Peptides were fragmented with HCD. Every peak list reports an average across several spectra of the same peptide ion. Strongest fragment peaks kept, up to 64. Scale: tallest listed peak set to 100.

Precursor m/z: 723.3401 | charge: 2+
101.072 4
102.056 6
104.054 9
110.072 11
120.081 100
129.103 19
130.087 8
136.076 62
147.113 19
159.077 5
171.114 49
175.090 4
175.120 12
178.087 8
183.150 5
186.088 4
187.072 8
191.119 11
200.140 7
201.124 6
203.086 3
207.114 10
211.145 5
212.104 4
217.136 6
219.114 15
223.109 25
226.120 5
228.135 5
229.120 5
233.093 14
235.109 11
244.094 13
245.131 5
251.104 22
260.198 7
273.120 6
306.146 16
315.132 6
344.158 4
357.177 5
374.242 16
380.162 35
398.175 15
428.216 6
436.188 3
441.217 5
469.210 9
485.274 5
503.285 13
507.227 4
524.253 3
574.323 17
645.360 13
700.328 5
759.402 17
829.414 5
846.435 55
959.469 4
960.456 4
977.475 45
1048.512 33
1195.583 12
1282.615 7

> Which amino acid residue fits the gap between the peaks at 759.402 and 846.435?
The separation is 87.033, consistent with serine (S) at residue mass 87.032.

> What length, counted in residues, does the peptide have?
Its length is 13 residues.

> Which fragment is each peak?
y_1 +K 147.113, y_2 +I 260.198, y_3 +N 374.242, y_4 +E 503.285, y_5 +A 574.323, y_6 +A 645.360, y_7 +N 759.402, y_8 +S 846.435, y_9 +M 977.475, y_10 +A 1048.512, y_11 +F 1195.583, y_12 +S 1282.615, b_2 +YS 251.104, b_3 +F 398.175, b_4 +A 469.210, y_1-18 129.103, y_1-17 130.087, y_4-18 485.274, y_8-17 829.414, y_9-18 959.469, y_9-17 960.456, b_2-18 233.093, b_3-18 380.162, a_2 223.109, a_4 441.217, int. AM-28 175.090, int. NA 186.088, int. FA-28 191.119, int. NI-28 200.140, int. AM 203.086, int. SF-28 207.114, int. FA 219.114, int. NI 228.135, int. SF 235.109, int. EN 244.094, int. SNA 273.120, int. SFA 306.146, int. AEN 315.132, int. SNAA 344.158, int. ENI 357.177, int. AENI 428.216, immonium E 102.056, immonium M 104.054, immonium F 120.081, immonium Y 136.076

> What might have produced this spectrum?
{"YSFAMSNAAENIK": "99%"}

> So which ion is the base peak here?
The peak at m/z 120.081 belongs to immonium F, i.e. the immonium ion of phenylalanine.

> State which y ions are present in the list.
y1, y2, y3, y4, y5, y6, y7, y8, y9, y10, y11 and y12.

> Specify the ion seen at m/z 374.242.
m/z 374.242 is y_3: the last 3 residues (NIK), charge 1+.